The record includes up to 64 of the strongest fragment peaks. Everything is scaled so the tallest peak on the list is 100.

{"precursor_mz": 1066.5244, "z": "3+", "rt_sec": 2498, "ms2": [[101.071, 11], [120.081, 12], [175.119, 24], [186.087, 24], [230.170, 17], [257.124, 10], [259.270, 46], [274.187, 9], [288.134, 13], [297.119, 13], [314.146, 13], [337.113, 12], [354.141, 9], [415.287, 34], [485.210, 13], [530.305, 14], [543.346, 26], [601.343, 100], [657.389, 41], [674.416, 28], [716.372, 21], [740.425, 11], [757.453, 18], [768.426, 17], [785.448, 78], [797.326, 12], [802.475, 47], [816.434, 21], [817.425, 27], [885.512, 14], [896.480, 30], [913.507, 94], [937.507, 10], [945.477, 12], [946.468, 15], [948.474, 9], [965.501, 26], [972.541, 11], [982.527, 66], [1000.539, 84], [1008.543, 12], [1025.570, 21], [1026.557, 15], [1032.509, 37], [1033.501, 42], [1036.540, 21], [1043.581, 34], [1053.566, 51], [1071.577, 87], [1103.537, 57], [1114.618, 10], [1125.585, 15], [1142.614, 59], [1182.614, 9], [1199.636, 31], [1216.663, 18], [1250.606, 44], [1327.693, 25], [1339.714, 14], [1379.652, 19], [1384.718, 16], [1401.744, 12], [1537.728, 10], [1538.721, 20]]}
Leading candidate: K[TMT6plex]QNQQSAGQQGQFGTEFASETDAQQVR, tentative, 45%; else QK[TMT6plex]NQQSAGQQGQFGTEFASETDAQQVR, doubtful, 25%; else [TMT6plex]-KQNQQSAGQQGQFGTEFASETDAQQVR, doubtful, 20%; else K[TMT6plex]QNQQSGAQQGQFGTEFASETDAQQVR, doubtful, 10%
Measured neutral mass: 3196.551 Da
Fragment ions for the first candidate:
ion	m/z
y1	175.119
y2	274.187
y4	530.305
y5	601.343
y6	716.372
y7	817.425
y8	946.468
y9	1033.501
y14	1538.721
b8	1071.577
b9	1199.636
b10	1327.693
b11	1384.718
b8-H2O	1053.566
b9-NH3	1182.614
a8	1043.581
internal AGQ	257.124
internal GQQ	314.146
imm(Q)	101.071
imm(F)	120.081
intact tag	230.170

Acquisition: Organism of origin: Bacillus subtilis PY79. Experimental condition: strain: PY79; material: mature spores; extract: high pH reversed-phase peptide fraction; fraction: 2. Cleavage enzyme: trypsin. Instrument | Orbitrap Fusion.